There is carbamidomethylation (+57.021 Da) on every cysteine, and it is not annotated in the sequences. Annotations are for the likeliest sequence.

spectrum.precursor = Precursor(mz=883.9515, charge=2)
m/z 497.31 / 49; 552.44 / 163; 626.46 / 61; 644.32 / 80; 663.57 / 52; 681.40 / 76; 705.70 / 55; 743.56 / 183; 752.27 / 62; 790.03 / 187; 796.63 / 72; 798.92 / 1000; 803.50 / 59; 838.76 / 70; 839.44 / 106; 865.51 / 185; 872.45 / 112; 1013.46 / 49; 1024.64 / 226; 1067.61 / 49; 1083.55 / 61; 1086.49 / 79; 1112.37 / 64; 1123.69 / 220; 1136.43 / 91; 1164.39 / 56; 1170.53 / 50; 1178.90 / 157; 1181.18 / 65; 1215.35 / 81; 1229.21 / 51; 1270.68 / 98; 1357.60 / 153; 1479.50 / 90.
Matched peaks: y(4) at 552.44; y(5) at 681.40; y(8) at 1024.64; y(9) at 1123.69; y(10) at 1270.68; y(11) at 1357.60; y(14)^2+ at 798.92; b(6) at 497.31; b(7) at 644.32; b(8) at 743.56; b(9) at 872.45; b(11) at 1086.49; b(12) at 1215.35; b(14) at 1479.50; y(14)-18^2+ at 790.03; b(7)-18 at 626.46
Plausible peptides:
1. GIPAASFVEDVETYLR	0.99
PTMs: none
Calculated mass: 1765.8887 Da
Measured neutral mass: 1765.888 Da

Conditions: The sample analysed here came from Oryza sativa. The sample: material: undifferentiated cultured cells; extract: tryptic digest. Digestion was done with trypsin. Instrument: LTQ Orbitrap. Fragment tolerance: 0.5 m/z.